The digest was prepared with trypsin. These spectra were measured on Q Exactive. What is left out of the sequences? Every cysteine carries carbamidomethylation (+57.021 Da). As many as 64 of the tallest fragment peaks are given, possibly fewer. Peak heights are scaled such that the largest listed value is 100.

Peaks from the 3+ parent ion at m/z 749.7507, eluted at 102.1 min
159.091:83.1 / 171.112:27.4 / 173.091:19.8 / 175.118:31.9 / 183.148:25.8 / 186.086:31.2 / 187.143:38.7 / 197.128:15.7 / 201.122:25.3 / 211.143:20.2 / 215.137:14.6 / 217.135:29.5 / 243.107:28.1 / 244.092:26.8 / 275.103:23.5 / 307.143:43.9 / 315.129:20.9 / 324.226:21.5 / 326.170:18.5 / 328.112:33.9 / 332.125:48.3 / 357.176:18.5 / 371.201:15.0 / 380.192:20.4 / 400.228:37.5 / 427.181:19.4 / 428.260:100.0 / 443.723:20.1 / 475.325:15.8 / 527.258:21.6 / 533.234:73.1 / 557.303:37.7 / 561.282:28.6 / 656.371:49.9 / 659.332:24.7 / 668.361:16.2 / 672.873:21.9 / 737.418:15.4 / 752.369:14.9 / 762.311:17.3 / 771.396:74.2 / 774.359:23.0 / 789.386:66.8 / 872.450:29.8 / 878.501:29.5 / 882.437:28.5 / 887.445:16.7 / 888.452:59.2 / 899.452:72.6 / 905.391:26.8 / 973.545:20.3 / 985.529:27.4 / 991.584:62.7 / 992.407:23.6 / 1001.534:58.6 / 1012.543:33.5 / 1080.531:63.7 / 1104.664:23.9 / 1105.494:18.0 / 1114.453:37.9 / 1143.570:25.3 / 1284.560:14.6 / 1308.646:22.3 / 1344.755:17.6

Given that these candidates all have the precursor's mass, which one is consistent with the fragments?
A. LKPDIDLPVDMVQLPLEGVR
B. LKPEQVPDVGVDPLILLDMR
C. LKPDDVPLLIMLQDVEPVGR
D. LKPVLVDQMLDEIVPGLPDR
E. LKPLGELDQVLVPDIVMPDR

C (LKPDDVPLLIMLQDVEPVGR). In terms of matched b and y ions, the counts are 2 for A, 1 for B, 12 for C, 2 for D and 1 for E.

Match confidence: 99%
Fragment ions: [(175.118, "y1"), (428.260, "y4"), (557.303, "y5"), (656.371, "y6"), (771.396, "y7"), (899.452, "y8"), (1012.543, "y9"), (1143.570, "y10"), (668.361, "b6"), (878.501, "b8"), (991.584, "b9"), (1104.664, "b10"), (882.437, "y8-NH3"), (326.170, "b6-NH3++"), (324.226, "int(PLL)"), (328.112, "int(PDD)"), (357.176, "int(LQD)"), (427.181, "int(PDDV)")]
Likely co-fragmented peptide: HIYFPLDAAISLMDMQPAGR, charge 3, m/z 749.37; its peaks: y4 400.228, b4 561.282, y6 659.332, y7 774.359, y8 905.391